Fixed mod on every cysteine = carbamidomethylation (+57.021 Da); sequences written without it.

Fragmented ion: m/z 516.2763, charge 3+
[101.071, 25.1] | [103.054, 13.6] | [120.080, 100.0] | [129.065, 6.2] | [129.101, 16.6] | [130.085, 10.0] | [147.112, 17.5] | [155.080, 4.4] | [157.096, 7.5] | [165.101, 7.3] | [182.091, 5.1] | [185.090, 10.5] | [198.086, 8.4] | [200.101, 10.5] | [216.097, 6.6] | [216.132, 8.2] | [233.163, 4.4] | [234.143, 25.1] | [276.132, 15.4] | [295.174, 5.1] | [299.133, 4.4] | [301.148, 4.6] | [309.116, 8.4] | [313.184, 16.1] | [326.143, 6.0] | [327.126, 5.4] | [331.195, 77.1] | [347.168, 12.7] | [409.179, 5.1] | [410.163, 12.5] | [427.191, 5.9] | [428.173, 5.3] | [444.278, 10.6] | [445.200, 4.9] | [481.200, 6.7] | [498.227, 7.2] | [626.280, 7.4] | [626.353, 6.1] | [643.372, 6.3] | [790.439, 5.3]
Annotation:
147.112,y1 +K
234.143,y2 +S
331.195,y3 +P
444.278,y4 +L
643.372,y6 +QA
790.439,y7 +F
216.097,b2 +QS
445.200,b4 +QT
129.101,y1-H2O
130.085,y1-NH3
216.132,y2-H2O
313.184,y3-H2O
157.096,y3-H2O^2+
198.086,b2-H2O
326.143,b3-H2O
327.126,b3-NH3
427.191,b4-H2O
428.173,b4-NH3
498.227,b5-H2O
626.280,b6-H2O
101.071,a1
185.090,internal PS
200.101,internal AQ
276.132,internal FQ
301.148,internal QTA
347.168,internal FQA
120.080,imm. F
Leading candidate: QSQTAQLFQALPSK [0.99]
Modifications: none | Chemical formula: C68H111N19O22 | Monoisotopic mass: 1545.8151 Da | Share of listed intensity explained: 83% | Cleavages seen: 8 of 13 | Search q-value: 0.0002 | From protein: Large ribosomal subunit protein uL10 (rplJ, P41103) | Protein positions: 144-157 | Species: Streptomyces coelicolor

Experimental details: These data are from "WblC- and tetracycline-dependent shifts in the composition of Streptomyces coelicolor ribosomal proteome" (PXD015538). Biological source: Streptomyces coelicolor A3(2). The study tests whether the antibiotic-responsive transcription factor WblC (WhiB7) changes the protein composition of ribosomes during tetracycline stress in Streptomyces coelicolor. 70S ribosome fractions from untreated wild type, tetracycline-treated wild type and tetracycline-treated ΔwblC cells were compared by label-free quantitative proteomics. The proteins underwent trypsin digestion. Spectra were acquired by HCD fragmentation; the instrument was Q Exactive.